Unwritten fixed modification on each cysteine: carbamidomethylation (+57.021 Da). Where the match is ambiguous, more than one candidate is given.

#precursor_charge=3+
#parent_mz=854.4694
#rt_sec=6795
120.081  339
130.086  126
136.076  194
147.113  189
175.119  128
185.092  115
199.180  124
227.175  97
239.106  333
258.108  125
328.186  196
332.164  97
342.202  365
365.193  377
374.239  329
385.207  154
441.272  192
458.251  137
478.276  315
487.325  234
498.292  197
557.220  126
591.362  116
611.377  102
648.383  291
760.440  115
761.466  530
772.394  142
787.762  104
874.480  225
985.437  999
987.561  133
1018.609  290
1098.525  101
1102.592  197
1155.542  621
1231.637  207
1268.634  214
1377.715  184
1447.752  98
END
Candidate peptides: {"LNHILGILGSPSQEDLNCIINLK": "probable, 90%"}
PTMs: only the fixed ones
Calculated monoisotopic mass: 2560.3683 Da
Explained intensity: 48%
Protein: Mitogen-activated protein kinase 1 (MAPK1, P28482)
Protein positions: 237-259
Observed mass: 2560.386 Da
Peptide ends: one end was not made by the enzyme
Peak annotations: 130.086 is y1-NH3, 147.113 is y1, 185.092 is int SP, 199.180 is int IL-CO, 227.175 is int IL, 258.108 is int QE, 365.193 is b3, 374.239 is y3, 478.276 is b4, 487.325 is y4, 557.220 is int PSQED, 591.362 is b5, 648.383 is b6, 760.440 is y6, 761.466 is b7, 772.394 is y13^2, 874.480 is y7, 987.561 is y8, 1018.609 is b10, 1102.592 is y9, 1231.637 is y10

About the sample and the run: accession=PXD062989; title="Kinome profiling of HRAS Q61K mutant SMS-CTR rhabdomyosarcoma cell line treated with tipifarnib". Taxonomy: Homo sapiens. The sample: strain: SMS-CTR; material: rhabdomyosarcoma cell line; genotype: HRAS Q61K mutant; extract: multiplexed kinase inhibitor bead enrichment. The protease used was trypsin. Fragmentation: HCD; instrument: Q Exactive HF.